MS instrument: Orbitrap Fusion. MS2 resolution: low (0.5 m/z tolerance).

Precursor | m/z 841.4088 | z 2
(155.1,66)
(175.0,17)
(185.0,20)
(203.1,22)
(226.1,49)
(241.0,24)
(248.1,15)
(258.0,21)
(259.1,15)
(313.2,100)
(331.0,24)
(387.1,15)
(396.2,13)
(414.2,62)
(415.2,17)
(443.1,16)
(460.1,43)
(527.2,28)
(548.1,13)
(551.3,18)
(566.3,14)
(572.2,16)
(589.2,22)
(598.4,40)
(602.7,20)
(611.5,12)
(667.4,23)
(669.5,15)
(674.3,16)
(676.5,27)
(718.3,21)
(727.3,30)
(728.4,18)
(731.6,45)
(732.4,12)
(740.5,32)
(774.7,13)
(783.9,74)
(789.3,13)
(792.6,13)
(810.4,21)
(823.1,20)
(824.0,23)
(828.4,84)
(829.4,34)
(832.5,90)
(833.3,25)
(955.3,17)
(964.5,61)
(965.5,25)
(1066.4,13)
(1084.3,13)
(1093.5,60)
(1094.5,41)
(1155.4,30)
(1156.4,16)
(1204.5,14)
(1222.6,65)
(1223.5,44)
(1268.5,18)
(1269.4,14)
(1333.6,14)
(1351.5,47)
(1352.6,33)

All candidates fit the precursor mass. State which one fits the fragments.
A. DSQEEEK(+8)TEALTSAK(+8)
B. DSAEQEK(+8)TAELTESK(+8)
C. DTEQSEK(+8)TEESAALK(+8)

A

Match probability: 0.99
Assigned peaks: 155.1 (y1) | 175.0 (a2) | 185.0 (b2-H2O) | 203.1 (b2) | 226.1 (y2) | 313.2 (y3) | 331.0 (b3) | 396.2 (y4-H2O) | 414.2 (y4) | 415.2 (y4 iso1) | 443.1 (b4-NH3) | 460.1 (b4) | 527.2 (y5) | 572.2 (b5-NH3) | 589.2 (b5) | 598.4 (y6) | 667.4 (y12-H2O 2+) | 718.3 (b6) | 727.3 (y7) | 728.4 (y7 iso1) | 740.5 (y13 2+) | 783.9 (y14 2+) | 828.4 (y8) | 829.4 (y8 iso1) | 832.5 (precursor-H2O 2+) | 955.3 (b8) | 964.5 (y9) | 965.5 (y9 iso1) | 1066.4 (b9-H2O) | 1084.3 (b9) | 1093.5 (y10) | 1094.5 (y10 iso1) | 1155.4 (b10) | 1156.4 (b10 iso1) | 1222.6 (y11) | 1223.5 (y11 iso1) | 1268.5 (b11) | 1269.4 (b11 iso1) | 1351.5 (y12) | 1352.6 (y12 iso1)